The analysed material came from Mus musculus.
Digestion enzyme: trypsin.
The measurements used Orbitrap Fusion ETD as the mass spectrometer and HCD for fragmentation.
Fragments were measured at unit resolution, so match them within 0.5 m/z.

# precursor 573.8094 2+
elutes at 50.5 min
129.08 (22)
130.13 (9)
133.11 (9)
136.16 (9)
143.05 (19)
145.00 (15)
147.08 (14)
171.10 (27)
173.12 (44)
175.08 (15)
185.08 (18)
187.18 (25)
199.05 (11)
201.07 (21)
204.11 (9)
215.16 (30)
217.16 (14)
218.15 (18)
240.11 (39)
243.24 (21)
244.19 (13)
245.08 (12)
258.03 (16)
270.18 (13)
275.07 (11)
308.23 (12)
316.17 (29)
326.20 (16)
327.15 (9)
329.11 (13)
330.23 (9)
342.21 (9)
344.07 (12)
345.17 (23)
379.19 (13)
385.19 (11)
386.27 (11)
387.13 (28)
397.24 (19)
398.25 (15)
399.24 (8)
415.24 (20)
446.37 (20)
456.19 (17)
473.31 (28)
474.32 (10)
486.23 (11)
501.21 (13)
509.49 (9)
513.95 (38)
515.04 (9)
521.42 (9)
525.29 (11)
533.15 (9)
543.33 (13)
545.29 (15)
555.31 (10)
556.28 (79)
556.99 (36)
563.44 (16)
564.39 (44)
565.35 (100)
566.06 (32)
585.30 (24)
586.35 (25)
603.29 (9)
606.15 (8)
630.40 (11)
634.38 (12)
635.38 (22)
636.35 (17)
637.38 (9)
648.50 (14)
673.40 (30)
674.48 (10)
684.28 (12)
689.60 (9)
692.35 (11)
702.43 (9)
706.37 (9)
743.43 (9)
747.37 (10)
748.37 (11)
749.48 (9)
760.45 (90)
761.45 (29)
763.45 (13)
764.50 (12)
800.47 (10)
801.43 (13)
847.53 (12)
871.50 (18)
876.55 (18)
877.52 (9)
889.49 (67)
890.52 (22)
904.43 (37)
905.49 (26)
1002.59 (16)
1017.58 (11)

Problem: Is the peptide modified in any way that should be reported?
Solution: Yes. Mods: carbamylation on the N-terminus.

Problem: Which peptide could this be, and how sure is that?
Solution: {"(carb)-TLESSIQGLR": "90%"}

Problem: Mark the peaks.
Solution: 760.45 is y7 | 889.49 is y8 | 564.39 is precursor-H2O²⁺ | 240.11 is b2-H2O | 673.40 is y6 | 761.45 is y7 isotope | 473.31 is y4 | 387.13 is b3 | 586.35 is y5 | 345.17 is y3 | 890.52 is y8 isotope | 871.50 is y8-H2O | 456.19 is b4-H2O | 1002.59 is y9 | 145.00 is b1 | 175.08 is y1 | 270.18 is y2-H2O | 674.48 is y6 isotope | 743.43 is y7-NH3

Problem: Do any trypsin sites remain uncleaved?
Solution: No.